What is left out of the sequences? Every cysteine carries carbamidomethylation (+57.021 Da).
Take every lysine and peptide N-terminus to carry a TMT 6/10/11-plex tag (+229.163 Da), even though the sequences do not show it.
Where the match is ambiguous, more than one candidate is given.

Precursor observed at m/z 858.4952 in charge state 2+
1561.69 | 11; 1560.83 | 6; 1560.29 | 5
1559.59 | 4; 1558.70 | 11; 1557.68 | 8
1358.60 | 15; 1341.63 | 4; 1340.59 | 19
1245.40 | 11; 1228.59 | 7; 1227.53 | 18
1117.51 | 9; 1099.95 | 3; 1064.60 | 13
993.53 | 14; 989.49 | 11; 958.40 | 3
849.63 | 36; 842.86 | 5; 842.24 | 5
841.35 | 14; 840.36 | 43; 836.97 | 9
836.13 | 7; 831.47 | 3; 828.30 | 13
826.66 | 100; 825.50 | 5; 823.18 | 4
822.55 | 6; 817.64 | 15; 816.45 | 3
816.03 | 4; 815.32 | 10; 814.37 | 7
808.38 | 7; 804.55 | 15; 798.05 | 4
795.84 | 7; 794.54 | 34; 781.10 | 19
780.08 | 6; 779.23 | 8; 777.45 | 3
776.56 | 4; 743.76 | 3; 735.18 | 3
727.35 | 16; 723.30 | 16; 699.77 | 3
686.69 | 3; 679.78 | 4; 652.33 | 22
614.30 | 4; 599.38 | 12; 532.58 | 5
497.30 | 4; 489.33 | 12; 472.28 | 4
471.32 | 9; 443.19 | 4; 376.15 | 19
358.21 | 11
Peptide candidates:
* QLQQEHAYLK (prob. 0.99)
Error: -0.8 ppm
Bond coverage: 8 of 9
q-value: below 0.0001
Precursor neutral mass: 1714.976 Da
Order not fixed by the main ion series: E5-H6
Explained peaks: {"376.15": "y1+", "489.33": "y2+", "652.33": "y3+", "723.30": "y4+", "989.49": "y6+", "1117.51": "y7+", "1245.40": "y8+", "1358.60": "y9+", "679.78": "y9++", "358.21": "b1+", "471.32": "b2+", "599.38": "b3+", "727.35": "b4+", "993.53": "b6+", "1064.60": "b7+", "1227.53": "b8+", "1340.59": "b9+", "443.19": "a2+", "828.30": "a5+", "849.63": "prec-H2O++"}

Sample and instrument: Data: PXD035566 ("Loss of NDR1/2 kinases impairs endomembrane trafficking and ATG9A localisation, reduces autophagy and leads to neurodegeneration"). Species sampled: Mus musculus. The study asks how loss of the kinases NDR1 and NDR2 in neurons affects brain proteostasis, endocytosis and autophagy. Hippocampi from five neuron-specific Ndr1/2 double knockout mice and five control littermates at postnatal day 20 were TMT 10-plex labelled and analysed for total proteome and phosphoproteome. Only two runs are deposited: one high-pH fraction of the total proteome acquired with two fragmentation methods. The sample was digested using trypsin. The peptide ions were fragmented by CID; the mass spectrometer was Orbitrap Eclipse. Fragment m/z values are accurate only to about 0.5.